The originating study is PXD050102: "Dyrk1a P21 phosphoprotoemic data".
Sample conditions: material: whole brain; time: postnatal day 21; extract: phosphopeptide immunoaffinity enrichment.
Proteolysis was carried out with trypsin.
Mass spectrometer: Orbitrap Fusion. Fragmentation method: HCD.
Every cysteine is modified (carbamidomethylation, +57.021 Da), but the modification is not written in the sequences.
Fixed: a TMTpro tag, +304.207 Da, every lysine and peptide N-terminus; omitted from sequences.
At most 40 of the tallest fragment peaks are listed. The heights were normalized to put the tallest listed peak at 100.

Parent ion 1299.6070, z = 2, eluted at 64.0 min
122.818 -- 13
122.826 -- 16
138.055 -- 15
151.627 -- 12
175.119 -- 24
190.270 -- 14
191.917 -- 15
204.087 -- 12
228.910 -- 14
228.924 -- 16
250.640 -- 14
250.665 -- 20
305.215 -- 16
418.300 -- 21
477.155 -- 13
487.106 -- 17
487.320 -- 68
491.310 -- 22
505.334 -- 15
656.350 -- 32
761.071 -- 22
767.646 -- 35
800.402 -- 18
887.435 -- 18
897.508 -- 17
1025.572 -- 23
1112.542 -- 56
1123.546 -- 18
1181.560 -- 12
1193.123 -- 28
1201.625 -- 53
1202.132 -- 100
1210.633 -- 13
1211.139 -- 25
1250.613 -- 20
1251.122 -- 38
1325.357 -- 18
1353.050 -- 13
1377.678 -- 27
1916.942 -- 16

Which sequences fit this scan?
  LS[Phospho]PQGQQPVS[Phospho]PQSGSPQQQR: 0.99

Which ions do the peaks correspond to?
  175.119 y1
  305.215 whole tag
  418.300 b1
  487.320 b2-H3PO4
  656.350 y5
  800.402 y7
  887.435 y8
  897.508 b6-H3PO4
  1025.572 b7-H3PO4
  1112.542 y10
  1123.546 b7
  1181.560 y11-H3PO4
  1250.613 precursor-H3PO4++
  1251.122 precursor-H3PO4++ M+1
  1377.678 y13-H3PO4

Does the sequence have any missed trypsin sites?
Missed sites: 0.

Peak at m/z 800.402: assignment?
You are looking at y7 at m/z 800.402, which corresponds to the last 7 residues (GSPQQQR), charge 1+.